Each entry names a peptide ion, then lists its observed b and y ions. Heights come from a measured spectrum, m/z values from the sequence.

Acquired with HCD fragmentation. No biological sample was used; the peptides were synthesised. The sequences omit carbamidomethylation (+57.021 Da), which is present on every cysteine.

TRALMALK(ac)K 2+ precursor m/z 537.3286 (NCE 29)
	147.1128; 62 y1
	317.2183; 80 y2
	322.6811; 2 b6(2+)
	329.1932; 2 b3
	430.3024; 17 y3
	442.2773; 8 b4
	464.2758; 8 b8(2+)
	486.8048; 3 y8(2+)
	501.3395; 12 y4
	573.3177; 18 b5
	632.3800; 9 y5
	644.3549; 41 b6
	745.4641; 5 y6
	757.4389; 100 b7
	816.5012; 22 y7
	927.5444; 89 b8

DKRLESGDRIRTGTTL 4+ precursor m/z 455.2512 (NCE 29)
	132.1019; 35 y1
	200.6188; 3 b3(2+)
	233.1496; 6 y2
	244.1292; 1 b2
	257.1608; 2 b4(2+)
	321.6821; 5 b5(2+)
	353.1844; 2 b9(3+)
	400.2303; 3 b3
	442.9128; 2 b11(3+)
	459.2800; 11 y8(2+)
	476.5953; 1 b12(3+)
	495.6024; 2 b13(3+)
	525.6251; 40 y14(3+)
	529.2850; 23 b14(3+)
	545.3042; 6 y10(2+)
	562.9676; 100 b15(3+)
	568.3235; 19 y15(3+)
	588.8202; 31 y11(2+)
	642.3569; 2 b5
	653.3415; 6 y12(2+)
	709.8835; 3 y13(2+)

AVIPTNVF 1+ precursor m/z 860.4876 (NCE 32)
	166.0863; 12 y1
	171.1128; 27 b2
	265.1547; 12 y2
	284.1969; 6 b3
	381.2496; 18 b4
	480.2453; 21 y4
	577.2980; 79 y5
	596.3402; 27 b6
	690.3821; 100 y6
	695.4086; 15 b7

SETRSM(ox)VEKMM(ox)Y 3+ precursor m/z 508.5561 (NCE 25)
	182.0812; 7 y1
	217.0819; 18 b2
	329.1166; 2 y2
	354.6527; 3 b6(2+)
	460.1570; 1 y3
	588.2520; 3 y4
	598.2759; 1 b10(2+)
	603.7694; 4 y9(2+)
	654.2933; 100 y10(2+)
	671.7936; 7 b11(2+)
	708.2981; 4 b6
	717.2946; 6 y5
	718.8146; 12 y11(2+)
	816.3630; 5 y6